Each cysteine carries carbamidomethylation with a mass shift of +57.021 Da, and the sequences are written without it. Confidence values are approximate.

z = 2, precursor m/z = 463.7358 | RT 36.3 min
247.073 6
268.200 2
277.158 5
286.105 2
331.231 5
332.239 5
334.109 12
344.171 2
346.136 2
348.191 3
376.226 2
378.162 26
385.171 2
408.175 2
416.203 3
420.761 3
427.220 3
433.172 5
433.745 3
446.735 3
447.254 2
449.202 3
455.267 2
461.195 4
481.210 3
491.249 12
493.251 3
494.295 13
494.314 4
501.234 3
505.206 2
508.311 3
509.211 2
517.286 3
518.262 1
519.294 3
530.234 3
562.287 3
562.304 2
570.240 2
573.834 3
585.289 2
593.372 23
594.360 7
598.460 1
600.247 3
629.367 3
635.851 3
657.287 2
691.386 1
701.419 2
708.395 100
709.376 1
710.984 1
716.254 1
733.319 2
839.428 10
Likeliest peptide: SMDVYIAK
P(correct): 99%
Molecular formula: C41H67N9O13S; Share of listed intensity explained: 65%; Residues the ladder does not order: I6-K8
Annotated peaks: [(247.073, "int. MD"), (331.231, "y3"), (334.109, "b3"), (348.191, "int. YIA"), (378.162, "int. DVY"), (433.172, "b4"), (447.254, "int. VYIA"), (491.249, "int. DVYI"), (494.295, "y4"), (593.372, "y5"), (708.395, "y6"), (839.428, "y7")]

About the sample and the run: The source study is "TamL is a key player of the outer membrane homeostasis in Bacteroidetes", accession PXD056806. The material is from Flavobacterium johnsoniae. Recorded for this sample: medium: CYE medium. enzyme=trypsin. Measured on timsTOF Pro.